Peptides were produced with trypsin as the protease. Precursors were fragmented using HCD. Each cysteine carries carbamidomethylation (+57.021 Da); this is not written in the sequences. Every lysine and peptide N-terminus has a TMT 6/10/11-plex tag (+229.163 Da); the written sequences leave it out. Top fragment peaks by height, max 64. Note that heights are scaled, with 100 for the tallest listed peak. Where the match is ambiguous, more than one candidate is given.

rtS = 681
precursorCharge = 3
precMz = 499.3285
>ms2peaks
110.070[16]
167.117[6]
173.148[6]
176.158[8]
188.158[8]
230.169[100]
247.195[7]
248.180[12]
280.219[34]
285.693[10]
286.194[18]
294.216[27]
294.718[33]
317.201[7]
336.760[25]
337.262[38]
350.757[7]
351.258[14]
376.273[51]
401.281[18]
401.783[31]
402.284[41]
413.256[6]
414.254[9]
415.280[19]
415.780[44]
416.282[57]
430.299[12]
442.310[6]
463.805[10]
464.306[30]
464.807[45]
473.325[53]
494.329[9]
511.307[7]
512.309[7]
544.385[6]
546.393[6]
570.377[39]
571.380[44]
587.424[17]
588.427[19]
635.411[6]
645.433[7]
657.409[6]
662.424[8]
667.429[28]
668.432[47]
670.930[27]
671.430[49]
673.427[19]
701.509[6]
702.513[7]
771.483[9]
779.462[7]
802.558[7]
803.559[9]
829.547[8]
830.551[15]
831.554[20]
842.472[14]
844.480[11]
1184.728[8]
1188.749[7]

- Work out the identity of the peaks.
  376.273 -> y1 | 473.325 -> y2 | 570.377 -> y3 | 285.693 -> y3(2+) | 667.429 -> y4 | 587.424 -> b1 | 294.216 -> b1(2+) | 350.757 -> b2(2+) | 829.547 -> b3 | 415.280 -> b3(2+) | 463.805 -> b4(2+) | 230.169 -> tag ion

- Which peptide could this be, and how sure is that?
  KIEPPPK (99%)

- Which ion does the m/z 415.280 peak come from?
  Identity of m/z 415.280: b3(2+) - the first 3 residues (KIE), charge 2+.

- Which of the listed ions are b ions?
  b1, b2, b3 and b4.

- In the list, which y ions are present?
  y1, y2, y3 and y4.

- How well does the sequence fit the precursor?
  From the calculated m/z, 499.3320, an error of -7.1 ppm follows.